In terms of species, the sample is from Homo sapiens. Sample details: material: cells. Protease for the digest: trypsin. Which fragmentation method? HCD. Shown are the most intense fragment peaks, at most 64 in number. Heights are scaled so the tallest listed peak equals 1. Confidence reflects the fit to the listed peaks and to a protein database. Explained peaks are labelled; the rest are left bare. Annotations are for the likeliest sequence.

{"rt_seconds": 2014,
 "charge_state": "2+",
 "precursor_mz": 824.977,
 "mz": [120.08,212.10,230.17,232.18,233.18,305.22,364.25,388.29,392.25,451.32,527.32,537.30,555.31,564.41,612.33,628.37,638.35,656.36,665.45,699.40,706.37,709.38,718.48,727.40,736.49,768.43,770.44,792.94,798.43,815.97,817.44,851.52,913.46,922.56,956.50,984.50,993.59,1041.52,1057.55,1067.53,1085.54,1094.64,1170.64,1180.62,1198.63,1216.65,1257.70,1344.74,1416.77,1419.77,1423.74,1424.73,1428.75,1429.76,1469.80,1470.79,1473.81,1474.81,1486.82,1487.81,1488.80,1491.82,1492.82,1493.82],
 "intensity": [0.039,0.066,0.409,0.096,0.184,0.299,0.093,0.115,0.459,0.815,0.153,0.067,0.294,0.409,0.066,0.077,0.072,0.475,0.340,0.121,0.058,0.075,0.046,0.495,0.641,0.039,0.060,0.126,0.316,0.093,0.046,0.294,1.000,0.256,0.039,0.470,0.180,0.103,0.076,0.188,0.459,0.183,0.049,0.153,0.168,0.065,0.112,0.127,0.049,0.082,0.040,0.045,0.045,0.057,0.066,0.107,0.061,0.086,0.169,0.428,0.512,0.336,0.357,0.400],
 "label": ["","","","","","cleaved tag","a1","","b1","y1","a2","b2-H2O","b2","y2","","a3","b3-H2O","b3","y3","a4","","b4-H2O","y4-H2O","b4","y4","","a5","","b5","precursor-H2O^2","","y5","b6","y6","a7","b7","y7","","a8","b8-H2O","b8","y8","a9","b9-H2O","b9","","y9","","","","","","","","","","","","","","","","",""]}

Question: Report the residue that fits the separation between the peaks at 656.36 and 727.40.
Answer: Peak-to-peak difference 71.04; matches alanine (A), residue mass 71.04.

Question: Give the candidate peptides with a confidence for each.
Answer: [TMTpro]-SYTAADATLK[TMTpro]
Posterior probability: 99%

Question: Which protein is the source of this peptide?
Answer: Ubiquitin-like modifier-activating enzyme 6 (UBA6, A0AVT1), residues 522 to 531.

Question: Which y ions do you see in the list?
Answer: y1, y2, y3, y4, y5, y6, y7, y8 and y9.

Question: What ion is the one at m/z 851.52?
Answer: Ion y5 is the peak at m/z 851.52: the last 5 residues (DATLK), charge 1+.